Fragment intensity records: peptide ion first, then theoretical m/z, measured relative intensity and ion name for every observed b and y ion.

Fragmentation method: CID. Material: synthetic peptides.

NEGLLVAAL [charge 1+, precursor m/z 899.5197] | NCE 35
1) (301.114,43) [b3]
2) (414.198,65) [b4]
3) (486.329,43) [y5]
4) (527.282,217) [b5]
5) (626.351,586) [b6]
6) (656.434,43) [y7]
7) (697.388,500) [b7]
8) (768.425,999) [b8]
9) (785.477,43) [y8]

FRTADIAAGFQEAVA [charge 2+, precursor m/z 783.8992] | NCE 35
1) (304.177,30) [b2]
2) (389.203,20) [y4]
3) (405.224,20) [b3]
4) (452.238,20) [b9++]
5) (476.262,30) [b4]
6) (517.262,70) [y5]
7) (525.772,40) [b10++]
8) (589.801,50) [b11++]
9) (591.289,100) [b5]
10) (654.323,240) [b12++]
11) (664.330,20) [y6]
12) (689.841,579) [b13++]
13) (704.373,350) [b6]
14) (710.365,40) [y14++]
15) (721.352,140) [y7]
16) (739.375,999) [b14++]
17) (775.410,230) [b7]
18) (792.389,20) [y8]
19) (846.447,280) [b8]
20) (863.426,120) [y9]
21) (903.468,70) [b9]
22) (976.510,40) [y10]
23) (1050.537,190) [b10]
24) (1091.537,20) [y11]
25) (1178.595,80) [b11]
26) (1263.622,10) [y13]
27) (1307.638,50) [b12]
28) (1378.675,60) [b13]

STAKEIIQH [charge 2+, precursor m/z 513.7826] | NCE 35
1) (156.077,559) [y1]
2) (189.087,50) [b2]
3) (260.124,10) [b3]
4) (284.135,180) [y2]
5) (315.676,20) [b6++]
6) (372.219,30) [b7++]
7) (384.224,160) [y6++]
8) (388.219,80) [b4]
9) (397.219,410) [y3]
10) (419.743,599) [y7++]
11) (436.248,70) [b8++]
12) (470.267,140) [y8++]
13) (630.346,370) [b6]
14) (639.346,699) [y5]
15) (743.430,549) [b7]
16) (767.441,180) [y6]
17) (838.478,170) [y7]
18) (871.488,999) [b8]
19) (939.526,20) [y8]

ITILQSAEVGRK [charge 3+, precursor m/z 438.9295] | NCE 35
1) (152.111,10) [y2++]
2) (215.139,160) [b2]
3) (328.223,10) [b3]
4) (360.235,10) [y3]
5) (373.711,30) [y7++]
6) (494.283,280) [y9++]
7) (550.825,999) [y10++]
8) (601.349,619) [y11++]

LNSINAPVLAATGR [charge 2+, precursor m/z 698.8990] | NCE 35
1) (315.166,20) [b3]
2) (404.225,220) [y4]
3) (428.250,30) [b4]
4) (475.262,240) [y5]
5) (542.293,60) [b5]
6) (585.336,220) [y12++]
7) (588.346,200) [y6]
8) (613.330,230) [b6]
9) (642.357,60) [y13++]
10) (687.415,20) [y7]
11) (784.468,999) [y8]
12) (809.452,60) [b8]
13) (855.505,330) [y9]
14) (922.536,90) [b9]
15) (969.548,140) [y10]
16) (993.573,90) [b10]

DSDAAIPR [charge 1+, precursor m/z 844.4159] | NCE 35
1) (272.172,60) [y2]
2) (385.256,10) [y3]
3) (456.293,30) [y4]
4) (460.167,80) [b5]
5) (527.330,999) [y5]
6) (573.251,20) [b6]
7) (642.357,40) [y6]
8) (729.389,639) [y7]

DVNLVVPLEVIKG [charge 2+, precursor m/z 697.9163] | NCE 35
1) (204.134,30) [y2]
2) (215.103,20) [b2]
3) (317.218,70) [y3]
4) (329.146,150) [b3]
5) (329.710,20) [y6++]
6) (416.287,30) [y4]
7) (442.230,310) [b4]
8) (533.847,30) [y10++]
9) (541.298,619) [b5]
10) (545.329,30) [y5]
11) (590.869,130) [y11++]
12) (640.366,490) [b6]
13) (658.413,80) [y6]
14) (660.400,40) [b12++]
15) (737.419,20) [b7]
16) (755.466,589) [y7]
17) (850.503,40) [b8]
18) (854.535,999) [y8]
19) (953.603,559) [y9]
20) (979.546,40) [b9]
21) (1066.687,40) [y10]
22) (1078.614,110) [b10]
23) (1180.730,30) [y11]
24) (1191.698,220) [b11]

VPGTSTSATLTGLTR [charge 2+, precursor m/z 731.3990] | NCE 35
1) (276.167,20) [y2]
2) (355.198,30) [b4]
3) (389.251,10) [y3]
4) (442.230,20) [b5]
5) (446.272,70) [y4]
6) (543.277,20) [b6]
7) (547.320,130) [y5]
8) (630.309,20) [b7]
9) (633.338,10) [y13++]
10) (660.404,100) [y6]
11) (681.865,999) [y14++]
12) (701.346,30) [b8]
13) (761.452,160) [y7]
14) (832.489,140) [y8]
15) (915.478,20) [b10]
16) (919.521,210) [y9]
17) (1016.526,10) [b11]
18) (1020.568,170) [y10]
19) (1073.547,10) [b12]
20) (1107.600,170) [y11]
21) (1186.631,10) [b13]
22) (1208.648,30) [y12]
23) (1265.670,150) [y13]

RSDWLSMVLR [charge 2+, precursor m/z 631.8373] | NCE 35
1) (244.140,30) [b2]
2) (288.203,20) [y2]
3) (329.669,20) [b5++]
4) (359.167,519) [b3]
5) (387.271,20) [y3]
6) (488.239,20) [b8++]
7) (518.312,20) [y4]
8) (545.247,70) [b4]
9) (605.344,60) [y5]
10) (658.331,50) [b5]
11) (718.428,60) [y6]
12) (745.363,40) [b6]
13) (876.403,100) [b7]
14) (904.507,999) [y7]
15) (975.472,190) [b8]
16) (1019.534,70) [y8]
17) (1088.556,240) [b9]
18) (1106.566,120) [y9]

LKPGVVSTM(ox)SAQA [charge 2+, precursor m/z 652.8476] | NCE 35
1) (218.114,90) [y2]
2) (242.186,160) [b2]
3) (289.151,10) [y3]
4) (339.239,20) [b3]
5) (341.218,20) [b7++]
6) (376.183,30) [y4]
7) (391.742,10) [b8++]
8) (396.261,10) [b4]
9) (495.329,370) [b5]
10) (508.776,40) [b10++]
11) (523.218,80) [y5]
12) (544.294,120) [b11++]
13) (594.397,859) [b6]
14) (596.306,40) [y12++]
15) (608.324,999) [b12++]
16) (624.266,120) [y6]
17) (681.429,70) [b7]
18) (711.298,370) [y7]
19) (782.477,80) [b8]
20) (810.366,340) [y8]
21) (909.435,10) [y9]
22) (929.512,160) [b9]
23) (966.456,20) [y10]
24) (1016.544,80) [b10]
25) (1063.509,939) [y11]
26) (1087.582,569) [b11]

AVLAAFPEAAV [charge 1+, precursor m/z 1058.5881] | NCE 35
1) (426.271,20) [b5]
2) (486.256,440) [y5]
3) (573.340,230) [b6]
4) (633.324,150) [y6]
5) (670.392,20) [b7]
6) (704.361,50) [y7]
7) (775.398,40) [y8]
8) (799.435,110) [b8]
9) (870.472,609) [b9]
10) (888.483,70) [y9]
11) (941.509,999) [b10]

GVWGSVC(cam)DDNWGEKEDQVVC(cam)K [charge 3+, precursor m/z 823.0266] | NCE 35
1) (307.143,18) [y2]
2) (343.176,36) [b3]
3) (400.198,55) [b4]
4) (487.230,36) [b5]
5) (503.255,36) [y8++]
6) (567.777,127) [y9++]
7) (586.298,55) [b6]
8) (596.287,55) [y10++]
9) (633.339,18) [y5]
10) (689.327,36) [y11++]
11) (746.329,73) [b7]
12) (748.366,36) [y6]
13) (795.836,36) [b14++]
14) (803.862,73) [y13++]
15) (860.357,18) [b15++]
16) (861.356,164) [b8]
17) (877.408,18) [y7]
18) (941.391,818) [y15++]
19) (990.925,345) [y16++]
20) (1031.434,36) [b18++]
21) (1034.441,436) [y17++]
22) (1062.952,999) [y18++]
23) (1080.968,36) [b19++]
24) (1155.991,363) [y19++]

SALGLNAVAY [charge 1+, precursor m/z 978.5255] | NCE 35
1) (442.266,20) [b5]
2) (537.267,30) [y5]
3) (556.309,40) [b6]
4) (627.346,50) [b7]
5) (650.351,50) [y6]
6) (707.372,20) [y7]
7) (726.414,240) [b8]
8) (797.452,999) [b9]
9) (820.456,50) [y8]

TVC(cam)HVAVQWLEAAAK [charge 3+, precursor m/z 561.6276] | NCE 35
1) (201.123,60) [b2]
2) (218.150,50) [y2]
3) (289.187,40) [y3]
4) (299.144,10) [b5++]
5) (301.679,20) [y6++]
6) (334.663,50) [b6++]
7) (360.224,110) [y4]
8) (361.154,50) [b3]
9) (384.197,180) [b7++]
10) (394.719,260) [y7++]
11) (448.226,659) [b8++]
12) (458.748,320) [y8++]
13) (489.267,599) [y5]
14) (498.213,30) [b4]
15) (508.282,170) [y9++]
16) (541.266,470) [b9++]
17) (543.801,170) [y10++]
18) (593.335,20) [y11++]
19) (597.808,320) [b10++]
20) (602.351,599) [y6]
21) (661.864,10) [y12++]
22) (662.329,120) [b11++]
23) (668.318,250) [b6]
24) (697.848,110) [b12++]
25) (733.366,370) [b13++]
26) (741.880,749) [y13++]
27) (767.387,320) [b7]
28) (768.885,190) [b14++]
29) (788.430,999) [y7]
30) (791.414,40) [y14++]
31) (895.445,270) [b8]
32) (916.489,150) [y8]
33) (1015.557,20) [y9]
34) (1081.525,30) [b9]